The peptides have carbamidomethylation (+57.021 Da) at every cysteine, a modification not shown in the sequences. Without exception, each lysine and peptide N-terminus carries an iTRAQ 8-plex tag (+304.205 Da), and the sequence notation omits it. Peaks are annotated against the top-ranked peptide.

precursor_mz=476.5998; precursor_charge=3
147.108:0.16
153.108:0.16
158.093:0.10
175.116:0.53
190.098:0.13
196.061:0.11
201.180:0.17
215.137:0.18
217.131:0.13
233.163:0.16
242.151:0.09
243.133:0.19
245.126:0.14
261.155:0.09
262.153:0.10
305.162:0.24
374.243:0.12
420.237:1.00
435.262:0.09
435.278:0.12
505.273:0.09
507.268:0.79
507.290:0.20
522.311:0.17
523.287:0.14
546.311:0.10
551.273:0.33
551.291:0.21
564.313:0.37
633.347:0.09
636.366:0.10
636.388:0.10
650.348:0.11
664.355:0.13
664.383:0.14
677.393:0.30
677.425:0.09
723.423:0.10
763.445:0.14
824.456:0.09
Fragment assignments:
175.116	y1+
435.278	y3+
564.313	y4+
677.393	y5+
824.456	y6+
507.268	b2+
158.093	y1-NH3+
305.162	y2-NH3+
546.311	y4-H2O+
Call: SDPFLEIFR, very strong, 98%
Mods: only the fixed ones; Molecular formula: C60[13C]7H102N15[15N]O18; Theoretical neutral mass: 1426.7763 Da; Precursor error: +0.9 ppm; Bonds covered: 6 of 8; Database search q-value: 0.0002; Protein: C2 domain-containing protein (CPNE4, A0ABI7ZRB8); Residues: 193-201; Protein's organism: Felis catus; Neutral mass: 1426.778 Da; Order not shown by the fragments: S1-D2, I7-F8

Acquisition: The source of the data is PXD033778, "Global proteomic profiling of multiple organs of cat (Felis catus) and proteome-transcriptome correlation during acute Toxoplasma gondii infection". The analysed material came from Felis catus. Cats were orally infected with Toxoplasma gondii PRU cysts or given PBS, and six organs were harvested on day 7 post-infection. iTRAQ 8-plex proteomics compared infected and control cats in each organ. Sample details: time: 7 days post-infection. For digestion, trypsin was used. Mass spectrometer: TripleTOF 5600.